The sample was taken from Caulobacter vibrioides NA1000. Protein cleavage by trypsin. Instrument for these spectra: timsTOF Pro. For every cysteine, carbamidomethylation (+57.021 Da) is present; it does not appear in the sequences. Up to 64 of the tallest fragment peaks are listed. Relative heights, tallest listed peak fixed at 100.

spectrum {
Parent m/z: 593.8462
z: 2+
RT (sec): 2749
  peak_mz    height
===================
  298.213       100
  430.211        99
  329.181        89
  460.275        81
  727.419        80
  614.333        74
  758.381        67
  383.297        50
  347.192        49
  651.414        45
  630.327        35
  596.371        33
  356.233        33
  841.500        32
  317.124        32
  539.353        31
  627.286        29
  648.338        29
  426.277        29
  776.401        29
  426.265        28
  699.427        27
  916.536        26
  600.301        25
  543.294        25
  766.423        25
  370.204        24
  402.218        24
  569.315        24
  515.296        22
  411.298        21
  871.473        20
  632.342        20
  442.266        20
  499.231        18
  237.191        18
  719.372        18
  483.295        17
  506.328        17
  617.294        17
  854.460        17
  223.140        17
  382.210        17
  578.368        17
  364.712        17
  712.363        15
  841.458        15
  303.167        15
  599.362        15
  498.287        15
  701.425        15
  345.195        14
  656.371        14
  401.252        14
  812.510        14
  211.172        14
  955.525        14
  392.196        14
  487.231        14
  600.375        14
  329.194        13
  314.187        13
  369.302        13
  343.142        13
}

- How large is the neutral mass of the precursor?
  In daltons, 1185.678, from (m/z − 1.00728) × 2.

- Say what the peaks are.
  b3+ 298.213, y4-H2O+ 329.181, y4+ 347.192, b4+ 411.298, y5-H2O+ 442.266, y5+ 460.275, b6+ 539.353, b7-H2O+ 578.368, b7+ 596.371, y7-H2O+ 630.327, y7+ 648.338, y8+ 719.372, b8+ 727.419, y9-H2O+ 758.381, y9+ 776.401, y10-H2O+ 871.473

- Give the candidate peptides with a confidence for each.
    IALIGAGMIGGTL (prob. 0.99)

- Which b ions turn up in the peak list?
  b3, b4, b6, b7 and b8.

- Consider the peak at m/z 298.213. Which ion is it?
  That's b3+ at m/z 298.213, in other words the first 3 residues (IAL), charge 1+.

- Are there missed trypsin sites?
  None were missed.